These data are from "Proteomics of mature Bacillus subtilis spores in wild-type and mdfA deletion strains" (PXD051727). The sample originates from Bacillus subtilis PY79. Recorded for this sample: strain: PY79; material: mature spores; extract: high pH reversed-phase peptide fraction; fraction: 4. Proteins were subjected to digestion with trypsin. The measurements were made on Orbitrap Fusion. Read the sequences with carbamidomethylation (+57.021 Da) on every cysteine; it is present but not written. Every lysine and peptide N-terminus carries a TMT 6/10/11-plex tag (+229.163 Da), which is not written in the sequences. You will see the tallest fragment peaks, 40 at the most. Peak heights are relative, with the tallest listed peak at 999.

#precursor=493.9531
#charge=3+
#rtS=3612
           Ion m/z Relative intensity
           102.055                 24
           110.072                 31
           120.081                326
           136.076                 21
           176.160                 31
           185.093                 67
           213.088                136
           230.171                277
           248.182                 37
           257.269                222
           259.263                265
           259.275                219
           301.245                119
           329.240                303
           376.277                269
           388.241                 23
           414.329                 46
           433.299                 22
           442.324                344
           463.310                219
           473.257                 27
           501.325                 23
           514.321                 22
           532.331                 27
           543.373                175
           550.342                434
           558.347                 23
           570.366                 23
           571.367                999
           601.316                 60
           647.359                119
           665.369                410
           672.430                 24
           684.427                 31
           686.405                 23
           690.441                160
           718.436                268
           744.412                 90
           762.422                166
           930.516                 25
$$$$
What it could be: {"VIEFPN[+0.9840]SSK": "very strong, 99%"}
PTMs: deamidation on N6
Precursor error: -0.8 ppm
Intensity explained: 82%
Bond coverage: 8 of 8
Protein: Inosine-5'-monophosphate dehydrogenase (guaB, P21879)
Precursor neutral mass: 1478.837 Da
Fragment ions: 571.367 = b3, 550.342 = y3, 665.369 = y4, 442.324 = b2, 120.081 = F immonium, 329.240 = b1, 230.171 = intact tag, 376.277 = y1, 718.436 = b4, 463.310 = y2, 543.373 = a3, 762.422 = y5, 690.441 = a4, 213.088 = internal PN[+0.9840], 301.245 = a1, 647.359 = y4-H2O, 744.412 = y5-H2O, 185.093 = internal PN[+0.9840]-CO, 414.329 = a2, 532.331 = y3-H2O, 930.516 = b6, 102.055 = E immonium